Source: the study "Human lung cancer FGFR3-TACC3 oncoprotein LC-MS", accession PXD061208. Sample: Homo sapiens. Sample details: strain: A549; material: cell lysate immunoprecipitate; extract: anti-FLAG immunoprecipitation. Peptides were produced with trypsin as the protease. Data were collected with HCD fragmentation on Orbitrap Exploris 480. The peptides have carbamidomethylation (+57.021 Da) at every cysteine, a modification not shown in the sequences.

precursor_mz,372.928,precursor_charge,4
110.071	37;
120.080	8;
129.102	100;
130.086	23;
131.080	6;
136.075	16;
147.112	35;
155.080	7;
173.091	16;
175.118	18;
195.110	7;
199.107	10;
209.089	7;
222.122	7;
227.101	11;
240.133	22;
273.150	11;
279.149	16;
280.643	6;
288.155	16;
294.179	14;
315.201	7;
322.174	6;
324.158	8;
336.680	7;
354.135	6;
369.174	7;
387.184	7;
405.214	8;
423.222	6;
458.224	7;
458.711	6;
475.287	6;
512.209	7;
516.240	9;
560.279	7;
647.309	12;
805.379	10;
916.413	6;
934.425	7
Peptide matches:
* AEKEPEGTSHEFK - 99%
Chemical formula: C64H97N17O24
Monoisotopic mass: 1487.6892 Da
Intensity explained: 69%
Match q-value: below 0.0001
Taxon: Homo sapiens
What each peak is: 129.102 y1-18 | 110.071 H immonium | 147.112 y1 | 130.086 y1-17 | 173.091 a2 | 294.179 y2 | 647.309 y5 | 227.101 EP internal | 199.107 EP-28 internal | 805.379 y7 | 516.240 y9(2+) | 120.080 F immonium | 405.214 y3-18 | 324.158 y5(2+) | 560.279 y4 | 934.425 y8 | 458.224 b4 | 369.174 EKE-18 internal | 387.184 EKE internal | 209.089 EP-18 internal | 458.711 y8-18(2+) | 423.222 y3 | 280.643 y4(2+) | 916.413 y8-18